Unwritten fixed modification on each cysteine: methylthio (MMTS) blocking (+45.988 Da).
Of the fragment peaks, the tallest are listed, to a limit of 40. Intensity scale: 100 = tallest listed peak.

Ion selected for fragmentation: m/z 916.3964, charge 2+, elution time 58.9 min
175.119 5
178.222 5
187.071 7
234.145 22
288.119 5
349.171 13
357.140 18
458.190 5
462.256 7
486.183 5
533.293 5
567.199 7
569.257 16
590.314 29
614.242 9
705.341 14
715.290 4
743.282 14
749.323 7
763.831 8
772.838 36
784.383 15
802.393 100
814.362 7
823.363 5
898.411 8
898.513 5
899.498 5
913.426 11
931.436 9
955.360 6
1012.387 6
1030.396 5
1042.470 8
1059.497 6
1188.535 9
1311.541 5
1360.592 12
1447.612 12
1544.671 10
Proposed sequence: ADTPSGDEQEPN[Deamidated]GALDSK [99%]
Modified residues: deamidation on N12
Molecular formula: C73H114N20O35
Mass error: +1.5 ppm
Bonds covered: 14 of 17
Source protein: SRSF protein kinase 1 (Srpk1, O70551)
Residues: 446-463
Taxon: Mus musculus
Measured neutral mass: 1830.778 Da
Peak annotations:
187.071,b2
234.145,y2
288.119,b3
349.171,y3
357.140,int. PSGD
462.256,y4
486.183,int. PSGDE
533.293,y5
569.257,int. PN[Deamidated]GALD
590.314,y6
614.242,int. PSGDEQ
705.341,y7
763.831,y15-18^2+
772.838,y15^2+
784.383,y8-18
802.393,y8
814.362,y16-18^2+
823.363,y16^2+
913.426,y9-18
931.436,y9
1012.387,b10-18
1030.396,b10
1042.470,y10-17
1059.497,y10
1188.535,y11
1360.592,y13
1447.612,y14
1544.671,y15

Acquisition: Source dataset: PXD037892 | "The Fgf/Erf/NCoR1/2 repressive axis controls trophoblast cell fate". This one is from Mus musculus. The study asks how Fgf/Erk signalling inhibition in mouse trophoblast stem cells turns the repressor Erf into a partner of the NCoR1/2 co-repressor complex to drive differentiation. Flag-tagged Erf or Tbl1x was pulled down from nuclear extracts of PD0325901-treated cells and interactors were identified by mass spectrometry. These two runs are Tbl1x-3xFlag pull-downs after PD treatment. Conditions of this sample: strain: TSGFP trophoblast stem cell line; material: trophoblast stem cells; genotype: Tbl1x-3xFlag overexpression; treatment: PD0325901; dose: 3 µM; extract: anti-FLAG co-immunoprecipitation of nuclear extract, on-bead digest; method: Orbitrap Fusion Lumos. The peptides result from digestion with trypsin. Fragmentation technique: HCD.